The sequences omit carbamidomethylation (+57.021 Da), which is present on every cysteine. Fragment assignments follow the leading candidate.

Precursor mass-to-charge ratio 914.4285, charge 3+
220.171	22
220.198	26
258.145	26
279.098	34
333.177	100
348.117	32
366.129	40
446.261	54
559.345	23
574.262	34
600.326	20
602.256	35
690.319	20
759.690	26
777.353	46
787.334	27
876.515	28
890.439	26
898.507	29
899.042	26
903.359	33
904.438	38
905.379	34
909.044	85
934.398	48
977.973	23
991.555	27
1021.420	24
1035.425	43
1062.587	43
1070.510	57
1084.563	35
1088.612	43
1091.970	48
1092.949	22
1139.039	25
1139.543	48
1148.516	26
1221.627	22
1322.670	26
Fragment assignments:
333.177  y3
446.261  y4
559.345  y5
876.515  y8
991.555  y9
1062.587  y10
600.326  y11++
904.438  y16++
977.973  y17++
1070.510  y19++
1139.039  y20++
279.098  b2
366.129  b3
602.256  b5
787.334  b7
934.398  b8
1035.425  b18++
1091.970  b19++
1148.516  b20++
258.145  y2-H2O
348.117  b3-H2O
574.262  a5
1139.543  y20++ iso1
Proposed peptide: YDSVHGQFPCEVTHADGFLLIGEK + a sodium ion in place of a proton (+21.982 Da) (site open) [fairly high, 90%]
From protein: Glyceraldehyde-3-phosphate dehydrogenase (PF3D7_1462800, Q8IKK7) | Location: 49-72 | Protein's organism: Plasmodium falciparum | Observed mass: 2740.264 Da

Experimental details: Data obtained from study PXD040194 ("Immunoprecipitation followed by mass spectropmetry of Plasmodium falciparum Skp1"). Species: Plasmodium falciparum 3D7. The peptides come from proteins digested with trypsin. Measured on Q Exactive HF (HCD).